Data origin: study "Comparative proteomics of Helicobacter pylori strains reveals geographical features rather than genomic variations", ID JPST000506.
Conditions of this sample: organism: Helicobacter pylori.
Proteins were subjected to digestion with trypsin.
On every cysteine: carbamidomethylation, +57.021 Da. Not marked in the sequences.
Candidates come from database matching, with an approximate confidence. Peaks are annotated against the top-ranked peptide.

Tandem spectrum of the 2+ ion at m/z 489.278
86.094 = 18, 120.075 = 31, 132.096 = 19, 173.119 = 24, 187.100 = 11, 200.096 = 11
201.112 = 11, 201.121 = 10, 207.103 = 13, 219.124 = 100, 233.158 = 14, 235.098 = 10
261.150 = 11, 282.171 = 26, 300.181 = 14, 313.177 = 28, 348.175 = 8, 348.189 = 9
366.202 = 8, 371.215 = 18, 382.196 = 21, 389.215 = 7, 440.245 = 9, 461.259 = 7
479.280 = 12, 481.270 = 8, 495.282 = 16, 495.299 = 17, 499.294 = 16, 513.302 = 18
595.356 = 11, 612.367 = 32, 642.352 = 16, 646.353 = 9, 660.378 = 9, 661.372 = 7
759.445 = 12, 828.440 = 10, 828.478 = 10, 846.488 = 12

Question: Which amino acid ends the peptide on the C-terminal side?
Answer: L/I, leucine or isoleucine.

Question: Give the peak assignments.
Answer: 86.094 = immonium L/I; 201.121 = y2-H2O+; 348.189 = y3-H2O+; 366.202 = y3+; 479.280 = y4+; 481.270 = b5-H2O+; 499.294 = b5+; 595.356 = b6-NH3+; 612.367 = b6+; 660.378 = y6-H2O+; 759.445 = b7+; 846.488 = b8+

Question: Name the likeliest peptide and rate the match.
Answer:
1. VSLAQLFSI	95%

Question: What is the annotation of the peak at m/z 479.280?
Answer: The ion observed at m/z 479.280 is y4+. It represents the last 4 residues (LFSI), charge 1+.